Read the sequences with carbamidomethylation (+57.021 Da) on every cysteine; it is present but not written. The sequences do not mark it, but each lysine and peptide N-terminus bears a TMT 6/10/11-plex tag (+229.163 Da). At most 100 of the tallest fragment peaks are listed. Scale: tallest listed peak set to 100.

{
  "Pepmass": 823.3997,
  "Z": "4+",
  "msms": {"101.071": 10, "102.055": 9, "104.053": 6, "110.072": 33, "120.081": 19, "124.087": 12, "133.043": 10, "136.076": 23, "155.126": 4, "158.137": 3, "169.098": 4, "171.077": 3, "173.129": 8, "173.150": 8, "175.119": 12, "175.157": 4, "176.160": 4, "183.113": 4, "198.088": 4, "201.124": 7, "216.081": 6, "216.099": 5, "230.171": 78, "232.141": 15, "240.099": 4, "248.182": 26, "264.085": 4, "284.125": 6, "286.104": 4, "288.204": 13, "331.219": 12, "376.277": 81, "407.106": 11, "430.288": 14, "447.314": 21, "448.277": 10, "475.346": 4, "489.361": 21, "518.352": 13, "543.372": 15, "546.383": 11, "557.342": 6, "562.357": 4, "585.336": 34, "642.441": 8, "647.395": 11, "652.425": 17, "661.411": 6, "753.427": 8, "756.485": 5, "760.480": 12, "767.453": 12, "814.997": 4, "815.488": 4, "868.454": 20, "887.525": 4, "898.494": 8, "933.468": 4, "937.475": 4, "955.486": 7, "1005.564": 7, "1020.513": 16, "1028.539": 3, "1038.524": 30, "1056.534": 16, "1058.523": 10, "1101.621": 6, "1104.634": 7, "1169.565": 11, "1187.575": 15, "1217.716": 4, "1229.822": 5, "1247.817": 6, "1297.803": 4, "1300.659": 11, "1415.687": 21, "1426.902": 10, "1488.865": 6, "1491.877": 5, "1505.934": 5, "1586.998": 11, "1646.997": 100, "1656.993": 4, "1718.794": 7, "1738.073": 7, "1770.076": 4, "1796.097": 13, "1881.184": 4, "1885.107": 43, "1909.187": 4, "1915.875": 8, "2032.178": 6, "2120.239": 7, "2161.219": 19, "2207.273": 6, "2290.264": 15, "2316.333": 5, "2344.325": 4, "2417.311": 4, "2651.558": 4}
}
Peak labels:
104.05	imm. M
110.07	imm. H
120.08	imm. F
133.04	imm. C(cam)
136.08	imm. Y
230.17	tag ion
284.13	int PAD
376.28	y1
407.11	int CMD
448.28	b2
489.36	y2
557.34	a3
585.34	b3
652.43	y3
753.43	b5
767.45	y4
868.45	b6
898.49	y5
937.48	b7-H2O
955.49	b7
1028.54	a8
1038.52	b8-H2O
1056.53	b8
1058.52	y6
1169.57	b9-H2O
1187.58	b9
1300.66	b10
1415.69	b11
1718.79	b14
1915.88	b16-H2O
Peptide call: FAHPADSTMIDTSDNTVTVCMDYIK [0.99]
Modified residues: only the fixed ones
Molecular formula: C136[13C]8H226N32[15N]2O47S3
Calculated monoisotopic mass: 3289.5711 Da
Precursor mass error: -0.4 ppm
Matched intensity: 45%
Backbone bonds with an ion: 16 of 24
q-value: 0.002
Species: Homo sapiens
Residues whose order the peaks leave open: F1-A2, P4-A5, T12-D14, N15-V19

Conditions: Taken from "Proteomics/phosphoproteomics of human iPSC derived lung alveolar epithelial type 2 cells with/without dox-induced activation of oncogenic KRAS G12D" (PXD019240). Derived from Homo sapiens. Experimental condition: strain: iPSC line with NKX2-1 GFP and SFTPC tdTomato reporters; material: iPSC-derived alveolar epithelial type 2 cells; genotype: doxycycline-inducible KRAS G12D in AAVS1; extract: whole proteome; tmt mix: doxycycline vs vehicle. The proteins had been digested by trypsin. Acquisition was done on Q Exactive HF-X. Charge deconvolution was applied to those fragments whose charge was readable.